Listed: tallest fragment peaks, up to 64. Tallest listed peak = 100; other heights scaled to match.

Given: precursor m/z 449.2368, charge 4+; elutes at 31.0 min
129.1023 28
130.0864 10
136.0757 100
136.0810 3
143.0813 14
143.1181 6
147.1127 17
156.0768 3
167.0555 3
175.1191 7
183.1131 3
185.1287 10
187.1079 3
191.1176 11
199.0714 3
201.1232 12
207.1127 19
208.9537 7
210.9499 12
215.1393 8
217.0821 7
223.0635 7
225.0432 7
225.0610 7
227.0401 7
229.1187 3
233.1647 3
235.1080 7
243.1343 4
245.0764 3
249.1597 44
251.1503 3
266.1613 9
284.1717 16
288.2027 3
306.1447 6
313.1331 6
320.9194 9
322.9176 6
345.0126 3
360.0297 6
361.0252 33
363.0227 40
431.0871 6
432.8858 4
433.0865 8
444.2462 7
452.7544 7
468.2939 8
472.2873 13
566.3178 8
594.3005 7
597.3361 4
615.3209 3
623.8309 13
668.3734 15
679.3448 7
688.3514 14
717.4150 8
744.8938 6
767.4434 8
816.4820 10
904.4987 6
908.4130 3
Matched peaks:
y1-18	129.10
y1-17	130.09
immonium Y	136.08
b2	143.08
y1	147.11
y2-18	266.16
y2	284.17
b3	306.14
y8(2+)	452.75
y4	468.29
y10(2+)	566.32
y5	597.34
y11-17(2+)	615.32
y11(2+)	623.83
y6	668.37
y12-18(2+)	679.34
y12(2+)	688.35
y13(2+)	744.89
y7	767.44
y8	904.50
Candidate: AAYIEDINHVAEALHK
How sure: 99%
Modified residues: none
Monoisotopic mass: 1792.9108 Da
Share of listed intensity explained: 44%
Bond coverage: 12 of 15
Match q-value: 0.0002
From protein: Histidine triad domain protein (RIL182_00960, C7G666)
Position in protein: 61-76
Organism: Roseburia intestinalis
Precursor neutral mass: 1792.918 Da
Residues the ladder does not order: I7-N8, A13-L14

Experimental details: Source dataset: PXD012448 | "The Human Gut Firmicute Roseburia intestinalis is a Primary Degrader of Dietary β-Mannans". Sample organism: Roseburia intestinalis L1-82. Conditions of this sample: strain: L1-82; genome: PRJNA30005; medium: YCFA with 0.5% acetylated galactoglucomannan; time: mid-exponential phase. Enzymatic digestion was performed using trypsin. The instrument in this experiment was Q Exactive; ions were fragmented by HCD.